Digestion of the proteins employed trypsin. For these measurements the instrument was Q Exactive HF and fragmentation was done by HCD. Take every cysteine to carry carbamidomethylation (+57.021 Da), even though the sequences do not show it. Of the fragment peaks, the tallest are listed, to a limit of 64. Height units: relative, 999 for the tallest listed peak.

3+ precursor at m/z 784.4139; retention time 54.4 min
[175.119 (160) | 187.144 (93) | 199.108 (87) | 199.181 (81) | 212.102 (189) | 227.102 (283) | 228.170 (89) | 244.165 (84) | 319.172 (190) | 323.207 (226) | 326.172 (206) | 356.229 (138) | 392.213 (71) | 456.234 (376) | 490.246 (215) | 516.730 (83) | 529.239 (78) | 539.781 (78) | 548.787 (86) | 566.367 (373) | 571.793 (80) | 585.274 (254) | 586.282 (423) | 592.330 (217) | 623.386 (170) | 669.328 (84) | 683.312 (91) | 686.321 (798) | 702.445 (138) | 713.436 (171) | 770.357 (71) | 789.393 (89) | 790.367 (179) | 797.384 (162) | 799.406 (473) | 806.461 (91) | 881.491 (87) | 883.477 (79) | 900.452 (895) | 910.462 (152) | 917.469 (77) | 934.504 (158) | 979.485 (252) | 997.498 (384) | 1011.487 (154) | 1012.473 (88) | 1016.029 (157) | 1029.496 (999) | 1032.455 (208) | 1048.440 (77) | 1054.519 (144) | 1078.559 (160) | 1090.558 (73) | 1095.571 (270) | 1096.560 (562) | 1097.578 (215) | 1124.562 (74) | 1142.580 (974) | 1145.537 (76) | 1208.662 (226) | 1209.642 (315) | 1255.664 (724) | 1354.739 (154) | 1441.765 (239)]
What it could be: {"VKQDDPNLSVIIETLTEHGSR": "very high"}
Modified residues: none | Elemental formula: C100H167N29O36 | Error: +3.0 ppm | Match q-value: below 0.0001 | Order not fixed by the main ion series: V1-K2, P6-N7, G19-S20
Explained peaks:
[175.119 (160) = y1 | 187.144 (93) = ? | 199.108 (87) = ? | 199.181 (81) = ? | 212.102 (189) = PN internal | 227.102 (283) = ? | 228.170 (89) = b2 | 244.165 (84) = ? | 319.172 (190) = y3 | 323.207 (226) = ? | 326.172 (206) = ? | 356.229 (138) = b3 | 392.213 (71) = ? | 456.234 (376) = y4 | 490.246 (215) = b9-H2O++ | 516.730 (83) = ? | 529.239 (78) = ? | 539.781 (78) = b10-H2O++ | 548.787 (86) = b10++ | 566.367 (373) = ? | 571.793 (80) = y10++ | 585.274 (254) = y5 | 586.282 (423) = b5 | 592.330 (217) = ? | 623.386 (170) = ? | 669.328 (84) = ? | 683.312 (91) = ? | 686.321 (798) = y6 | 702.445 (138) = ? | 713.436 (171) = ? | 770.357 (71) = ? | 789.393 (89) = ? | 790.367 (179) = ? | 797.384 (162) = b7 | 799.406 (473) = y7 | 806.461 (91) = ? | 881.491 (87) = ? | 883.477 (79) = y16++ | 900.452 (895) = y8 | 910.462 (152) = b8 | 917.469 (77) = ? | 934.504 (158) = ? | 979.485 (252) = b9-H2O | 997.498 (384) = b9 | 1011.487 (154) = y9-H2O | 1012.473 (88) = y9-NH3 | 1016.029 (157) = ? | 1029.496 (999) = y9 | 1032.455 (208) = ? | 1048.440 (77) = ? | 1054.519 (144) = ? | 1078.559 (160) = b10-H2O | 1090.558 (73) = ? | 1095.571 (270) = ? | 1096.560 (562) = b10 | 1097.578 (215) = ? | 1124.562 (74) = y10-H2O | 1142.580 (974) = y10 | 1145.537 (76) = ? | 1208.662 (226) = ? | 1209.642 (315) = b11 | 1255.664 (724) = y11 | 1354.739 (154) = y12 | 1441.765 (239) = y13]